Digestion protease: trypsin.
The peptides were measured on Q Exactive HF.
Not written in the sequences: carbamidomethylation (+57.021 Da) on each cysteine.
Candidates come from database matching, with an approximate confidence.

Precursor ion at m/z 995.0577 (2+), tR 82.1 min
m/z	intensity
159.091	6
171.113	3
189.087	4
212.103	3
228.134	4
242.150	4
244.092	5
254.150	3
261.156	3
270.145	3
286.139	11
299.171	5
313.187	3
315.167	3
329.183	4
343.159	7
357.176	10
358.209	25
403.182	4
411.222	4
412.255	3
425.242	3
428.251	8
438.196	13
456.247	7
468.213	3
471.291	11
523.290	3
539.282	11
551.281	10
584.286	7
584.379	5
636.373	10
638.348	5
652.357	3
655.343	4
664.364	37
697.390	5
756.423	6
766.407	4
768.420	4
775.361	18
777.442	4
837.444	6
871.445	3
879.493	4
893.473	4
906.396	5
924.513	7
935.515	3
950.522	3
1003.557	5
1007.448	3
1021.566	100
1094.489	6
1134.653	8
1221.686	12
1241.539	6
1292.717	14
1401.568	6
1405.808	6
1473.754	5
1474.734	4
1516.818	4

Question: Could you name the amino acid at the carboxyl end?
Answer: Lysine, i.e. K.

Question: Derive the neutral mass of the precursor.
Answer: Evaluating 2 × (m/z − 1.00728) gives 1988.101 Da.

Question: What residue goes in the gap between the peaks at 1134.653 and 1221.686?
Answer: The gap amounts to 87.033; the matching residue is serine (S) at residue mass 87.032.

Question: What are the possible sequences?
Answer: LGDAVQLASLPPAGDILPNK
Confidence: very strong

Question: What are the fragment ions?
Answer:
* 171.113 = b2
* 212.103 = internal-PN
* 228.134 = internal-VQ
* 242.150 = internal-QL
* 244.092 = internal-GDA
* 261.156 = y2
* 286.139 = b3
* 299.171 = internal-AVQ
* 313.187 = internal-QLA
* 329.183 = a4
* 343.159 = internal-GDAV
* 357.176 = b4
* 358.209 = y3
* 412.255 = internal-AVQL
* 428.251 = a5
* 438.196 = internal-PPAGD
* 456.247 = b5
* 471.291 = y4
* 551.281 = internal-PPAGDI
* 584.379 = y5
* 638.348 = y13-NH3 2+
* 697.390 = b7
* 756.423 = y7
* 768.420 = b8
* 837.444 = b9-H2O
* 924.513 = y9
* 950.522 = b10-H2O
* 1003.557 = y10-H2O
* 1021.566 = y10
* 1134.653 = y11
* 1221.686 = y12
* 1292.717 = y13
* 1405.808 = y14
* 1516.818 = y15-NH3